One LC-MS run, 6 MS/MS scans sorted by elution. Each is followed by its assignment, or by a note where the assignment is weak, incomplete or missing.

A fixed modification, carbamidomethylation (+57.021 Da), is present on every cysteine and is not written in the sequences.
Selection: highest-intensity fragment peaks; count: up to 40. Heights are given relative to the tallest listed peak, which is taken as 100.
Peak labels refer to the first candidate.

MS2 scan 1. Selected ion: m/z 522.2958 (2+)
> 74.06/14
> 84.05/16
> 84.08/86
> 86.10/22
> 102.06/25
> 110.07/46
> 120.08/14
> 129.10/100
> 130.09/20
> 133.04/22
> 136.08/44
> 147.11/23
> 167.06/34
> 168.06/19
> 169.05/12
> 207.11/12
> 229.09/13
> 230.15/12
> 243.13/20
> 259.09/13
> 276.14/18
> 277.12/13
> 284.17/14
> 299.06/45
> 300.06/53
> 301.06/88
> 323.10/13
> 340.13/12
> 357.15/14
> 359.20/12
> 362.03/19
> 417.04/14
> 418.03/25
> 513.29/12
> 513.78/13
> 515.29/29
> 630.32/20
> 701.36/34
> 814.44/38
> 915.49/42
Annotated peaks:
- immonium T, 74.06
- immonium K-17, 84.08
- immonium L/I, 86.10
- b2, 230.15
- y3, 359.20
- prec-18(2+), 513.29
- prec-17(2+), 513.78
- y5, 515.29
- y6, 630.32
- y7, 701.36
- y8, 814.44
- y9, 915.49
Likeliest peptide: KTLADGVPSR - almost certain
Backbone bonds with an ion: 6 of 9
Order not shown by the fragments: G6-V7, P8-R10

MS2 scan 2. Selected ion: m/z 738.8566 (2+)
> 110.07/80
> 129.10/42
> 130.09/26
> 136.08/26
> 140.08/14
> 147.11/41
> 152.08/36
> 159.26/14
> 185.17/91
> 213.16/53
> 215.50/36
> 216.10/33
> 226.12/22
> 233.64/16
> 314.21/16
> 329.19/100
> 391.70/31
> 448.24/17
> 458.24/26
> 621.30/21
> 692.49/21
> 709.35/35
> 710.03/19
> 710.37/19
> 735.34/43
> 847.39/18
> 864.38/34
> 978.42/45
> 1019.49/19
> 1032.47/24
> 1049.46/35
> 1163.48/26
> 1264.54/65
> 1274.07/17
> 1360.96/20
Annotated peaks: -
Likeliest peptide: no reliable match

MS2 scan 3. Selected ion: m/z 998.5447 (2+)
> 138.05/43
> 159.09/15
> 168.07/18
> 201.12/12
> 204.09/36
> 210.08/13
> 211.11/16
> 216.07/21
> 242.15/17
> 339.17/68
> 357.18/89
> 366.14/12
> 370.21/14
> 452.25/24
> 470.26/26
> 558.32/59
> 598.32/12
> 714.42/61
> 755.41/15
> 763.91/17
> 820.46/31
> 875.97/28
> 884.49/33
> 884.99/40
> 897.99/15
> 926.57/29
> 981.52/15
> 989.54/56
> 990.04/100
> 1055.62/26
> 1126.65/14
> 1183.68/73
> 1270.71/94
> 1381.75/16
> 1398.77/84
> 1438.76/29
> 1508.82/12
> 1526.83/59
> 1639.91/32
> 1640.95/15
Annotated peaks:
- a2, 201.12
- b2-18, 211.11
- internal QL, 242.15
- b3-18, 339.17
- b3, 357.18
- internal QLQ, 370.21
- b4-18, 452.25
- b4, 470.26
- y6, 558.32
- b5, 598.32
- y7, 714.42
- y15-17(2+), 755.41
- y15(2+), 763.91
- y16(2+), 820.46
- b17(2+), 875.97
- y17(2+), 884.49
- y17(2+) isotope, 884.99
- y9, 926.57
- prec-18(2+), 989.54
- prec-17(2+), 990.04
- y10, 1055.62
- y11, 1126.65
- y12, 1183.68
- y13, 1270.71
- y14-17, 1381.75
- y14, 1398.77
- b13, 1438.76
- y15-18, 1508.82
- y15, 1526.83
- y16, 1639.91
Likeliest peptide: Q(+0.98)VQLQQSGAELVRPGASVK - almost certain
Backbone bonds with an ion: 12 of 18
Order not shown by the fragments: Q1-V2, L11-V12, P14-S17, V18-K19

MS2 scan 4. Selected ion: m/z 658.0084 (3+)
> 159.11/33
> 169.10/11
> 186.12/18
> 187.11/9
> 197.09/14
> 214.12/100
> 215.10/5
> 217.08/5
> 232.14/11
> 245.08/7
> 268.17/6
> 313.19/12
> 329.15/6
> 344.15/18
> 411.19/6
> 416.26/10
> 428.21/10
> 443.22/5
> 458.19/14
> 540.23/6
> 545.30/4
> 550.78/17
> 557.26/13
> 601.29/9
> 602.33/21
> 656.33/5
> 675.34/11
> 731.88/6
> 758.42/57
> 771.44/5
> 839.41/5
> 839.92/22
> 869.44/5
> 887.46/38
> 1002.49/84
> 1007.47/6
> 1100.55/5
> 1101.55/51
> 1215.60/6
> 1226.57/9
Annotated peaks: -
Likeliest peptide: no reliable match

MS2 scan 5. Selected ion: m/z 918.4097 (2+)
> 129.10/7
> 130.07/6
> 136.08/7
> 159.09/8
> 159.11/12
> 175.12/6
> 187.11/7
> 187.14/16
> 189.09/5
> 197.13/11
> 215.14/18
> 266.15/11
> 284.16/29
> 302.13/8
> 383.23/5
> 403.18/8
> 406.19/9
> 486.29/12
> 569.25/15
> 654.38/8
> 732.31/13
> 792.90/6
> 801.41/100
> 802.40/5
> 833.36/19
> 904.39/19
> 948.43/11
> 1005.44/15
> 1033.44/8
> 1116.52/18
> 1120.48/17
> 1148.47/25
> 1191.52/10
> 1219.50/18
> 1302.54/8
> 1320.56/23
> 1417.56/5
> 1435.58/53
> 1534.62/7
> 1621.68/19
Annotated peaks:
- immonium Y, 136.08
- internal SV-28, 159.11
- y1, 175.12
- internal SV, 187.11
- a2, 187.14
- internal TS, 189.09
- b2-18, 197.13
- b2, 215.14
- b3-18, 284.16
- internal SVD, 302.13
- b4-18, 383.23
- internal TSVD, 403.18
- y3, 406.19
- y4, 569.25
- y5, 732.31
- y6, 833.36
- y7, 904.39
- y8, 1005.44
- y9, 1120.48
- y10, 1191.52
- y11-18, 1302.54
- y11, 1320.56
- y12-18, 1417.56
- y12, 1435.58
- y13, 1534.62
- y14, 1621.68
Likeliest peptide: ITSVDT(+27.99)ADTATYYCAR - about even / ITSVDTADT(+27.99)ATYYCAR - about even
The peaks do not settle the modification site.

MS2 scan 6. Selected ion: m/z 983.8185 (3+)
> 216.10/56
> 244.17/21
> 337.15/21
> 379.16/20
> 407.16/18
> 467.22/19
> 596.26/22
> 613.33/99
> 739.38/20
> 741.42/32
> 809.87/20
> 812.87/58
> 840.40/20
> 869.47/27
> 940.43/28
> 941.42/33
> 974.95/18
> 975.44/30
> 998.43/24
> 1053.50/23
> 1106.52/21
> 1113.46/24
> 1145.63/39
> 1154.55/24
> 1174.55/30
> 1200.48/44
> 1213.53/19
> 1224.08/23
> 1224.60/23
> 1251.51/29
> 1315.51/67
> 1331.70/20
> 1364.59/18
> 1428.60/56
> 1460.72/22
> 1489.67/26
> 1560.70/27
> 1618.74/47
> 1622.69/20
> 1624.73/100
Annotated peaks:
- y2, 244.17
- internal NTY, 379.16
- internal PGQSP, 467.22
- y6, 613.33
- b7, 739.38
- y7, 741.42
- b15(2+), 809.87
- y8, 869.47
- b9, 941.42
- b17-18(2+), 975.44
- y10, 1145.63
- b12, 1213.53
- y11, 1331.70
- b14, 1489.67
- b15, 1618.74
Likeliest peptide: SSQSIVHSN(+0.98)GNTYLEWYLQKPGQSPK - more likely than not / SSQSIVHSNGN(+0.98)TYLEWYLQKPGQSPK - less likely
The peaks do not settle the modification site.

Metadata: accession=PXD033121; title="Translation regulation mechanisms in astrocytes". Species of origin: Mus musculus. Proteolysis: trypsin. MS2 spectra: HCD, acquired on Q Exactive HF.